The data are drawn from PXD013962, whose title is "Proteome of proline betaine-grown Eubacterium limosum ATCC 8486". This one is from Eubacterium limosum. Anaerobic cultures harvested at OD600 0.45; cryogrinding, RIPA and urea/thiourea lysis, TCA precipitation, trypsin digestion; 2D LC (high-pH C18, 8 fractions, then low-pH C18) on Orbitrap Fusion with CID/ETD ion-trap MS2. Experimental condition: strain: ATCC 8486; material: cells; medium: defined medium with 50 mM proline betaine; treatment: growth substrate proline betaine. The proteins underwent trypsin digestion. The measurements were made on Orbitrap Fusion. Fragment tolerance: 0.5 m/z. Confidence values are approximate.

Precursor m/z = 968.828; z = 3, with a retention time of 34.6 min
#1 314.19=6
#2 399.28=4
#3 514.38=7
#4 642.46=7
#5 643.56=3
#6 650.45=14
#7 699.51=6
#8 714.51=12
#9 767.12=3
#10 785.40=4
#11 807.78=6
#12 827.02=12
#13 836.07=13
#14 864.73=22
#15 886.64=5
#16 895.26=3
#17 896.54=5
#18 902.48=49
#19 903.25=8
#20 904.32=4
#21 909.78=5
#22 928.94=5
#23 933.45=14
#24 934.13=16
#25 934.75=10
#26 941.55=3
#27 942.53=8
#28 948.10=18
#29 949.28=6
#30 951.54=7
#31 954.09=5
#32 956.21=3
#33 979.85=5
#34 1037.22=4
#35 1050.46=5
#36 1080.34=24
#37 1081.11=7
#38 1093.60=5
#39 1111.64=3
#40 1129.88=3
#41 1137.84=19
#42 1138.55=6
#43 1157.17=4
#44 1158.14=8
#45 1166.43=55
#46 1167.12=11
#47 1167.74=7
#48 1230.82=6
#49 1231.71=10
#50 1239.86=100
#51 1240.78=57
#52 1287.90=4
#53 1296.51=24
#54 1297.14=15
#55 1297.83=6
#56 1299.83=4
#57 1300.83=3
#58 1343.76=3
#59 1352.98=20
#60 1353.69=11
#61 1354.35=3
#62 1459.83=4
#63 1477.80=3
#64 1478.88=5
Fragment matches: 514.38 [y4], 642.46 [y5], 1299.83 [y11], 650.45 [y11^2+], 714.51 [y12^2+], 836.07 [y14^2+], 928.94 [y15^2+], 979.85 [y16^2+], 1080.34 [y18^2+], 1137.84 [y19^2+], 1166.43 [y20^2+], 1239.86 [y21^2+], 1296.51 [y22^2+], 864.73 [y22^3+], 1352.98 [y23^2+], 902.48 [y23^3+], 314.19 [b3], 1477.80 [b13], 827.02 [y21^3+ or y14-H2O^2+], 643.56 [y5 M+1], 1300.83 [y11 M+1]
Peptide call: TVLIFGDSNTWGWKPSNDMIKPLER
Estimated confidence: very high, 99%
Modified residues: none
Formula: C132H202N34O38S
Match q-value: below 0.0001
Measured neutral mass: 2903.462 Da
Order not shown by the fragments: T1-V2, S8-N9, G12-W13, P15-I20, P22-R25